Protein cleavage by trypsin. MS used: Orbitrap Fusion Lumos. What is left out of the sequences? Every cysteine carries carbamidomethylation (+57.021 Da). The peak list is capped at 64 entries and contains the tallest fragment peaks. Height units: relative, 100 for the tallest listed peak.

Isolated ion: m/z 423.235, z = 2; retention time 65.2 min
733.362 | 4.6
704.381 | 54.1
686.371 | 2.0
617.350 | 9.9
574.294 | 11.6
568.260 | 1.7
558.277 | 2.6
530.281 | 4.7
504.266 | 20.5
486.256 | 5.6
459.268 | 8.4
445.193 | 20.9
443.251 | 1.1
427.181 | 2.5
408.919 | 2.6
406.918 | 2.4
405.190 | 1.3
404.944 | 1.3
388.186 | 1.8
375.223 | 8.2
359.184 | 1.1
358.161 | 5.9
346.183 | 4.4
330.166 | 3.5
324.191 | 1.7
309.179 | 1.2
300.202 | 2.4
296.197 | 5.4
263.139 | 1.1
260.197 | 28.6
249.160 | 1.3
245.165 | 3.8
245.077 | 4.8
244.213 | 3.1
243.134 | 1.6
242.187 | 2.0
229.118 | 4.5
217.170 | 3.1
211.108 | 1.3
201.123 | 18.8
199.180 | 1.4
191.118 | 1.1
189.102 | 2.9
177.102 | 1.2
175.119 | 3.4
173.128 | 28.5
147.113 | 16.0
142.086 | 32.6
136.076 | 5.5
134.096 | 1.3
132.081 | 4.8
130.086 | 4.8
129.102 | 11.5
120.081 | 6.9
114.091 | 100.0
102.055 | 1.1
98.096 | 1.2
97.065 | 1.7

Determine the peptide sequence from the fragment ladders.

At charge 2+, a precursor m/z of 423.235 gives a neutral mass of 844.455 Da.

y ladder from the C-terminus, baseline water + proton = 19.018:
y1 147.113: +128.095 = K
y2 260.197: +113.084 = L/I
y3 375.223: +115.026 = D
y4 504.266: +129.043 = E
y5 617.350: +113.084 = L/I
y6 704.381: +87.031 = S
Taking the last y ion from MH+ leaves 141.08 = V with the terminal +42.01

b-ion ladder, read starting at the N-terminus, from a single proton (1.007):
b1 142.086: +141.079 = V with the terminal +42.01
b2 229.118: +87.032 = S

[+42.0106]-VSLEDIK is the matched peptide, and its calculated mass is 844.454 Da. The mass differences alone cannot distinguish L from I.

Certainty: near certain
Peak labels: {"114.091": "a1", "704.381": "y6", "142.086": "b1", "260.197": "y2", "445.193": "int(SLED)", "504.266": "y4", "201.123": "a2", "147.113": "y1", "129.102": "y1-H2O", "617.350": "y5", "375.223": "y3", "358.161": "int(LED)", "486.256": "y4-H2O", "245.077": "int(ED)", "130.086": "y1-NH3", "229.118": "b2", "330.166": "int(SLE)", "686.371": "y6-H2O", "242.187": "y2-H2O", "324.191": "b3-H2O", "568.260": "b5-H2O", "243.134": "int(LE)", "211.108": "b2-H2O", "309.179": "y5++", "102.055": "E immonium"}